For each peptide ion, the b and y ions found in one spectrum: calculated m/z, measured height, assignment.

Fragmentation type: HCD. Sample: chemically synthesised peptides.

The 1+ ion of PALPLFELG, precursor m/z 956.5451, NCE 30
169.097 619 b2
189.123 270 y2
282.181 819 b3
379.234 669 b4
492.318 380 b5
639.386 440 b6
675.371 999 y6
768.429 589 b7
788.455 280 y7
881.513 210 b8

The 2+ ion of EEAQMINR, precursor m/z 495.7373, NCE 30
175.119 130 y1
259.092 180 b2
289.162 430 y2
330.130 20 b3
331.176 30 y5++
366.695 20 y6++
402.246 549 y3
533.286 999 y4
661.345 400 y5
732.382 669 y6
861.425 40 y7

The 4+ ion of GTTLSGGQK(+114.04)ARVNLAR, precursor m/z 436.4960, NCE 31
159.076 80 b2
175.119 40 y1
246.156 20 y2
359.240 10 y3
364.730 40 y6++
390.567 30 y9+++
400.248 240 y7++
409.574 40 y10+++
428.581 30 y11+++
457.592 80 y12+++
473.283 20 y4
495.287 20 y13+++
521.317 180 y8++
572.352 10 y5
585.347 70 y9++
613.857 110 y10++
642.368 260 y11++
685.884 999 y12++
742.426 30 y13++

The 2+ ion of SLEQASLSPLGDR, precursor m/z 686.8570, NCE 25
175.119 60 y1
201.123 330 b2
290.146 30 y2
330.166 200 b3
347.167 130 y3
458.225 140 b4
460.251 20 y4
522.278 130 y10++
529.262 270 b5
557.304 759 y5
586.799 120 y11++
616.294 110 b6
643.341 20 y12++
644.336 999 y6
729.378 70 b7
757.420 390 y7
816.410 90 b8
844.452 969 y8
915.489 609 y9
1026.547 60 b10
1043.548 270 y10
1172.591 120 y11

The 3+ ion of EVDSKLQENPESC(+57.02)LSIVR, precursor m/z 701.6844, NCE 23
175.119 110 y1
229.118 240 b2
274.187 60 y2
344.145 60 b3
387.271 70 y3
417.729 50 y7++
431.177 30 b4
474.303 210 y4
522.254 90 b9++
530.776 999 y9++
587.388 110 y5
587.798 30 y10++
747.418 110 y6
815.375 90 b14++
834.450 240 y7
836.938 60 y14++
880.454 100 y15++
929.457 120 b8
937.967 589 y16++
963.493 60 y8
1043.500 140 b9
1060.546 460 y9

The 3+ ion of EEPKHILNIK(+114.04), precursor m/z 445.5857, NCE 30
259.092 589 b2
261.156 999 y1
367.695 60 b6++
374.240 470 y2
481.259 310 b8++
488.283 100 y3
537.801 729 b9++
538.832 310 y8++
621.299 240 b5
734.383 210 b6
847.467 100 b7
851.510 60 y6
961.510 120 b8
1074.594 50 b9

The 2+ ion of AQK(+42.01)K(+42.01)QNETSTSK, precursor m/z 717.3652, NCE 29
147.113 90 y1
200.103 410 b2
234.145 250 y2
335.193 170 y3
370.208 649 b3
422.225 260 y4
523.272 310 y5
532.765 40 y9++
540.314 240 b4
617.817 999 y10++
652.315 150 y6
668.373 80 b5
681.847 120 y11++
766.358 450 y7
782.416 20 b6
894.416 829 y8
911.458 60 b7
1012.506 50 b8
1064.522 929 y9
1234.627 709 y10

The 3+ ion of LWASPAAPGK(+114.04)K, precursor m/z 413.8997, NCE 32
147.113 70 y1
272.166 470 y4++
300.171 280 b2
371.208 100 b3
389.251 210 y2
391.730 120 y7++
446.272 290 y3
458.240 200 b4
543.325 999 y4
555.293 60 b5
614.362 200 y5
626.330 130 b6
685.399 100 y6
782.452 60 y7
869.484 30 y8
940.521 20 y9

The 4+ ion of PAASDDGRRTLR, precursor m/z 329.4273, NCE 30
169.097 160 b2
175.119 170 y1
240.134 70 b3
253.496 999 y6+++
288.203 50 y2
291.839 390 y7+++
330.181 70 y8+++
359.192 140 y9+++
379.741 210 y6++
382.871 430 y10+++
389.251 70 y3
406.550 749 y11+++
437.254 120 y7++
442.193 40 b5
494.768 50 y8++
538.284 120 y9++
573.802 100 y10++

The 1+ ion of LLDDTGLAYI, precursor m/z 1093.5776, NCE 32
227.175 759 b2
342.202 230 b3
457.229 300 b4
558.277 260 b5
615.298 999 b6
728.383 609 b7
799.420 280 b8

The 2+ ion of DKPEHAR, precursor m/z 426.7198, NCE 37
175.119 240 y1
244.129 30 b2
246.156 70 y2
305.159 170 y5++
369.206 20 y6++
383.215 340 y3
512.258 220 y4
609.310 999 y5

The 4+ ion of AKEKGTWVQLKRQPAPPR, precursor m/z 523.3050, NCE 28
200.139 133 b2
272.172 67 y2
369.224 200 y3
401.216 67 b7++
430.598 133 y11+++
450.751 67 b8++
475.288 266 y8++
514.780 133 b9++
531.830 533 y9++
537.314 67 y5
545.314 200 y14+++
574.665 133 b15+++
588.013 333 y15+++
595.859 999 y10++
631.027 599 y16+++
645.394 200 y11++
801.425 67 b7
817.468 133 y14++

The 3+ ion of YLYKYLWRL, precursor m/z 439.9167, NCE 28
132.102 40 y1
277.155 120 b2
288.203 40 y2
439.766 320 y6++
474.282 390 y3
521.298 440 y7++
568.313 70 b4
577.840 290 y8++
587.366 370 y4
731.376 30 b5
750.430 999 y5
878.525 210 y6
1041.588 30 y7